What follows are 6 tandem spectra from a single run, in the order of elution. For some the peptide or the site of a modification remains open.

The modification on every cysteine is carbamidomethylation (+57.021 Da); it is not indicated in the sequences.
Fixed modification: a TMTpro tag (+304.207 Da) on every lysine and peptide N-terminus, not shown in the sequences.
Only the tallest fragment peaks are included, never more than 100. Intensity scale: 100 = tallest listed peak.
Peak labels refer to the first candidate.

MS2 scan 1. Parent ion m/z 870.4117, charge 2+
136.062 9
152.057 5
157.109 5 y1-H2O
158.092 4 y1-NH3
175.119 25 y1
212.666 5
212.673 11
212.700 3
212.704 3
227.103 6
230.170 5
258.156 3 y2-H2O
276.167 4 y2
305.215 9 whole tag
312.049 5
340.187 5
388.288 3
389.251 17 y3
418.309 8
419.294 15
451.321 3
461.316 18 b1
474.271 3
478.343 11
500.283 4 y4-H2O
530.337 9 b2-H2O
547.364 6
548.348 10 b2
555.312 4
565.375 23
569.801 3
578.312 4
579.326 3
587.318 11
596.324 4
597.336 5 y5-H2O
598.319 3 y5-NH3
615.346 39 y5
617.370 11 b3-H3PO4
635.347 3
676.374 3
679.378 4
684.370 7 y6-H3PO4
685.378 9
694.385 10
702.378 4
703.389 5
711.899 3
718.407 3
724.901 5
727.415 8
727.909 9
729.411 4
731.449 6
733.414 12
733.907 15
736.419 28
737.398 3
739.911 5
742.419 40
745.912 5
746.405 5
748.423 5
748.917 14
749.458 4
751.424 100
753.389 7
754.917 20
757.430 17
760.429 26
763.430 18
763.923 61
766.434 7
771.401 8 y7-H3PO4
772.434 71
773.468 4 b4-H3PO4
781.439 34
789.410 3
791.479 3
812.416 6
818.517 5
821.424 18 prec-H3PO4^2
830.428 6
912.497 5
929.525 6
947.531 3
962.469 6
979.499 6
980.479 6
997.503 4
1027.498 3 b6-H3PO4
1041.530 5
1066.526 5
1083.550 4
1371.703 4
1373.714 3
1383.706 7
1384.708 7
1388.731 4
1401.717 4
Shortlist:
#1 RSS[+79.9663]RSS[+79.9663]PELTR [45%]
#2 RSSRS[+79.9663]S[+79.9663]PELTR [25%]
#3 RSS[+79.9663]RS[+79.9663]SPELTR [20%]
#4 RS[+79.9663]SRSS[+79.9663]PELTR [5%]
Protein's organism: Mus musculus | Neutral mass: 1738.809 Da

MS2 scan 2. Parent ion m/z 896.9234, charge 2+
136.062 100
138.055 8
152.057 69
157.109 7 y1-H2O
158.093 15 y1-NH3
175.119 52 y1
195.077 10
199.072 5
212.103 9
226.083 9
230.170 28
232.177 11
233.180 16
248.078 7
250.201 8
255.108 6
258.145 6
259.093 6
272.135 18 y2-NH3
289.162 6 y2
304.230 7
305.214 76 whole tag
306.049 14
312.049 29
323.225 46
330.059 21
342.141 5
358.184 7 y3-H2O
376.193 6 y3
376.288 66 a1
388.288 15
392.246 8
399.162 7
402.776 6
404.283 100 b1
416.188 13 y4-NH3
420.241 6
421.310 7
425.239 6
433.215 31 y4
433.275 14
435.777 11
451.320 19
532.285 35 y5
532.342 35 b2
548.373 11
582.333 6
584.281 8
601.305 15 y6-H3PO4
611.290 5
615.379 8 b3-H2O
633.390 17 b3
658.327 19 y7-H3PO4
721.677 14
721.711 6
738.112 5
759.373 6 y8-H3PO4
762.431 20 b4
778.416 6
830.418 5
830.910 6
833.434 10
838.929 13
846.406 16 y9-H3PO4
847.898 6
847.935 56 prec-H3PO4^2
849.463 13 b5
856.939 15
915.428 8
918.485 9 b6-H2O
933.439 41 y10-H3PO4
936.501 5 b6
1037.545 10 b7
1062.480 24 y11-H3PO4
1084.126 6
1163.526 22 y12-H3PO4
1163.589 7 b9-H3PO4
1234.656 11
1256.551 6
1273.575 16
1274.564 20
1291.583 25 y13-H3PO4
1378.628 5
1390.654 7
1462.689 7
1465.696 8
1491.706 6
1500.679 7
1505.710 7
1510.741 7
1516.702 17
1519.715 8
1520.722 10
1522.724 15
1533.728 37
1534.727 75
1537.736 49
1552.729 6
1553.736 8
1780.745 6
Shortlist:
#1 VQTESSTGS[+79.9663]VGSNR [99%]
Molecular formula: C62[13C]7H119N20[15N]2O31P | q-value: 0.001 | Protein's organism: Mus musculus | Neutral mass: 1791.832 Da

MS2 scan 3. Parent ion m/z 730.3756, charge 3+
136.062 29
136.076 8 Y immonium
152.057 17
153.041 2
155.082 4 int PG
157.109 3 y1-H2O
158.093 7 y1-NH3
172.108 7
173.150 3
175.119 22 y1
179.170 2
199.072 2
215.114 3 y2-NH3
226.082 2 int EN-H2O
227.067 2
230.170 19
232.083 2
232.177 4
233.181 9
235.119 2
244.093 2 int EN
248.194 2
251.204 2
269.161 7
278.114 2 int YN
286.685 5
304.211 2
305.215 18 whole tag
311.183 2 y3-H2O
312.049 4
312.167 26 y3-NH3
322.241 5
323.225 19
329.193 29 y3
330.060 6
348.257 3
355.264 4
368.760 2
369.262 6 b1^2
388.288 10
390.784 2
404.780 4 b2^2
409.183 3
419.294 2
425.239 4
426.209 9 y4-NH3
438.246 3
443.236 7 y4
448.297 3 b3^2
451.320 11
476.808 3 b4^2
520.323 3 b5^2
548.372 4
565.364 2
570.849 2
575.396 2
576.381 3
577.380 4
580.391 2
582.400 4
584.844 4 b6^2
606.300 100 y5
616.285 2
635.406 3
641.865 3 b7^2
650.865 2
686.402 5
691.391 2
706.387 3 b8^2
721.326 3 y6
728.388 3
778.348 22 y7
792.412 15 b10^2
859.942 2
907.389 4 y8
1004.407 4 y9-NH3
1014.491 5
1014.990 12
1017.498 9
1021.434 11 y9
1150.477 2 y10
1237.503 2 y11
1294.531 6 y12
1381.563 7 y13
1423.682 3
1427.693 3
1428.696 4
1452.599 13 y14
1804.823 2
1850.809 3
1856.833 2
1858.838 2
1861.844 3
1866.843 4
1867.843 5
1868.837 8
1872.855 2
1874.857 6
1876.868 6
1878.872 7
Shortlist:
#1 KASGSENEGDYNPGR [99%]
Molecular formula: C79[13C]14H147N23[15N]4O33 | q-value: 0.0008 | Protein's organism: Mus musculus | Neutral mass: 2188.105 Da

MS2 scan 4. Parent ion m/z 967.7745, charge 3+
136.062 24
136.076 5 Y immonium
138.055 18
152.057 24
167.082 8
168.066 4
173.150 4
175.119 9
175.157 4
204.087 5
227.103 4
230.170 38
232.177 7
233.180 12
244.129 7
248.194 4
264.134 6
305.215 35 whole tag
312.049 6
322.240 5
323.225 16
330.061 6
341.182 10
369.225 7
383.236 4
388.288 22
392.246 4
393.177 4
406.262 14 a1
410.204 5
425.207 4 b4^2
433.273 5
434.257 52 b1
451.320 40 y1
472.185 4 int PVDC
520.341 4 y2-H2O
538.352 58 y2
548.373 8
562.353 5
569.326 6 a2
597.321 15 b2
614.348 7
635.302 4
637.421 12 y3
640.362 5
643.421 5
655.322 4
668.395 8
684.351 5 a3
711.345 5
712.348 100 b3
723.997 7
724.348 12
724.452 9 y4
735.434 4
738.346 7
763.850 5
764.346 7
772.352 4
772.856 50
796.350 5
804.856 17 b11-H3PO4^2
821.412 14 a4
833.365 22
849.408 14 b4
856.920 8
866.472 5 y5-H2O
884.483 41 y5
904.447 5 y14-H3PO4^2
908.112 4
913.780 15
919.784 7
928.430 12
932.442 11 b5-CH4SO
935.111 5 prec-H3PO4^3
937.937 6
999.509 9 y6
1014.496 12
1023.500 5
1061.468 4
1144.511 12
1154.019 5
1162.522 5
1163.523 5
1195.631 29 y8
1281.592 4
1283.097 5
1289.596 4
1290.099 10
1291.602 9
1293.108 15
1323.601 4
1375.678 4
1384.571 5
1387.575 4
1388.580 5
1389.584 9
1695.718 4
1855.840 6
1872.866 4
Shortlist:
#1 EYDHM[+15.9949]NGSRES[+79.9663]PVDCSVSK [85%]
#2 EYDHM[+15.9949]NGS[+79.9663]RESPVDCSVSK [10%]
Molecular formula: C104[13C]14H188N29[15N]4O45PS2 | Protein's organism: Mus musculus | Neutral mass: 2900.302 Da

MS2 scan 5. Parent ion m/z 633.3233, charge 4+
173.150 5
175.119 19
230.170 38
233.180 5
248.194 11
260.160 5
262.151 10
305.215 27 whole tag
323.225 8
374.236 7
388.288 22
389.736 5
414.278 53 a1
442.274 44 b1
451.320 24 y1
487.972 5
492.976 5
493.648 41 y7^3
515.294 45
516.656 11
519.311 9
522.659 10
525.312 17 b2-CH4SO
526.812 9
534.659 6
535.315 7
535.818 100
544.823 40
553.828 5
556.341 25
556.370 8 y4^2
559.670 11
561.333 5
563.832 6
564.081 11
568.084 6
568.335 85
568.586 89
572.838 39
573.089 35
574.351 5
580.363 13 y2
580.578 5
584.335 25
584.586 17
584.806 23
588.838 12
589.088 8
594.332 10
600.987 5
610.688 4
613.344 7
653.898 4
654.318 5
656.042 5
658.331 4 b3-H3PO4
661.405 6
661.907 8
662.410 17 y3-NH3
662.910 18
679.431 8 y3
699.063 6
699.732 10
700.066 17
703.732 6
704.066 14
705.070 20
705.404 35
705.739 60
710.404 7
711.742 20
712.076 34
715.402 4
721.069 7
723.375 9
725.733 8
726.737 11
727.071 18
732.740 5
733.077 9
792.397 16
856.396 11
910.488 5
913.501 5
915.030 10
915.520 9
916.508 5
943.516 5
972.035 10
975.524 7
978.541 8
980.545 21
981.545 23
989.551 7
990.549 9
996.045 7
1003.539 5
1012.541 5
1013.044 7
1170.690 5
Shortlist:
#1 HM[+15.9949]S[+79.9663]ES[+79.9663]PNRKVEK [90%]
Molecular formula: C83[13C]21H177N23[15N]6O36P2S | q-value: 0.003 | Protein's organism: Mus musculus | Neutral mass: 2529.264 Da

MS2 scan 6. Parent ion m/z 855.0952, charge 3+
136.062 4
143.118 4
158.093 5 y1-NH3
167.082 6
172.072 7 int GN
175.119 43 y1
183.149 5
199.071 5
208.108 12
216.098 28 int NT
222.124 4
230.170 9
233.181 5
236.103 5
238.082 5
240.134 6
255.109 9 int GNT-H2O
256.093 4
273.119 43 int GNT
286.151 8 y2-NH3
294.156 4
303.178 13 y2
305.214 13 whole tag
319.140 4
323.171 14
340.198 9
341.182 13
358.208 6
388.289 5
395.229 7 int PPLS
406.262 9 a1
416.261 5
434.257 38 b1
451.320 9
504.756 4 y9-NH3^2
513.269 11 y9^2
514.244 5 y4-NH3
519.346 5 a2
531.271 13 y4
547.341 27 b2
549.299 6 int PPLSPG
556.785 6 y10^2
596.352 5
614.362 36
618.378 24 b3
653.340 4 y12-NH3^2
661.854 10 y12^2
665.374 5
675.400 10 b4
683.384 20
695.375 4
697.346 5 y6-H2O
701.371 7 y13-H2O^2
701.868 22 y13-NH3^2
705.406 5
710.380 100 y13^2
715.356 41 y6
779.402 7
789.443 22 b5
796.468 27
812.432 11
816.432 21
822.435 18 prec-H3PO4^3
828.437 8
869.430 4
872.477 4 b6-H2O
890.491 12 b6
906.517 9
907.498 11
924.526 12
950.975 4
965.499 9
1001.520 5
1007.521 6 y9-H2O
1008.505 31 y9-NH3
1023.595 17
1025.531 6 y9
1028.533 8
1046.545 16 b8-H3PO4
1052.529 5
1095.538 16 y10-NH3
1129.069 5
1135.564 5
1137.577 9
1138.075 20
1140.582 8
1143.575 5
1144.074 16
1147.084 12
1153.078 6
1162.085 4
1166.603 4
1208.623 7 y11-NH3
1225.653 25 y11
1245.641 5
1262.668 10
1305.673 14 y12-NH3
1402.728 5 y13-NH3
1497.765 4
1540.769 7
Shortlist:
#1 ELAGNTSS[+79.9663]PPLSPGRPSPMQR [85%]
#2 ELAGNTS[+79.9663]SPPLSPGRPSPMQR [15%]
Molecular formula: C99[13C]7H177N30[15N]2O37PS | Protein's organism: Mus musculus | Neutral mass: 2562.264 Da

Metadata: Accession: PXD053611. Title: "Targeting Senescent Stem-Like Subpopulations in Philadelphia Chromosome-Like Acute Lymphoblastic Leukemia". This sample is of Mus musculus origin. Sample conditions: run type: fraction series; material: leukemia cells from xenograft; health: CRLF2-rearranged Ph-like B-cell acute lymphoblastic leukemia; treatment: ruxolitinib in vivo; extract: TiO2 phosphopeptide enrichment; mixed channels: ruxolitinib 0, 3, 7, 28, 56 days in two xenograft models; fraction: 14. The digesting enzyme was trypsin. Precursors were fragmented using HCD; instrument: Q Exactive HF.